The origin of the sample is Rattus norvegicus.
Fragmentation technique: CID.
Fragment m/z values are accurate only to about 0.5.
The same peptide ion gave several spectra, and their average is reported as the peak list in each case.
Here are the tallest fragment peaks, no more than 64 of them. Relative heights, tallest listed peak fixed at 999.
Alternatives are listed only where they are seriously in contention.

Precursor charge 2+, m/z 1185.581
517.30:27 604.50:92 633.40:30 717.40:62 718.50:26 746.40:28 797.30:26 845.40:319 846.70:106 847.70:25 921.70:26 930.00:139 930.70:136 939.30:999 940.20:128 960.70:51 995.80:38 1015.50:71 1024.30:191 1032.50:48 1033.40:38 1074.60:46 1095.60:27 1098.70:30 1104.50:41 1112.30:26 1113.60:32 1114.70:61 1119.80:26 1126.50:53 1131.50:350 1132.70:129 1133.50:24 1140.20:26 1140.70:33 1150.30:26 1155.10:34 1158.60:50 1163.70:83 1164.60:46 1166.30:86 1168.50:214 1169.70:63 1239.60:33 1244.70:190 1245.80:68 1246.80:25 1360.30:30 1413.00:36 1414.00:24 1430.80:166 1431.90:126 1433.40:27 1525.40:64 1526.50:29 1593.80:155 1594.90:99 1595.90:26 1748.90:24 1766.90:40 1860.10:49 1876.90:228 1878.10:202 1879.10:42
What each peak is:
y4	517.30
y5	604.50
y6	717.40
y6 iso1	718.50
y13++	797.30
y7	845.40
y16-H2O++	930.00
y16++	939.30
y8	960.70
y18++	1024.30
y9	1074.60
y10-H2O	1113.60
b9	1126.50
y10	1131.50
y10 iso1	1132.70
b10	1239.60
y11	1244.70
y11 iso1	1245.80
y12	1430.80
y12 iso1	1431.90
b13	1525.40
b13 iso1	1526.50
y13	1593.80
y13 iso1	1594.90
b15-H2O	1748.90
b15	1766.90
y16	1876.90
y16 iso1	1878.10
Potential peptides:
1. YC[+57.0215]GLPGEYWLGNDKISQLTR 99%
Formula: C106H160N28O32S | Organism: Rattus norvegicus | Order not shown by the fragments: Y1-C2, G3-L4, P5-E7, Q17-R20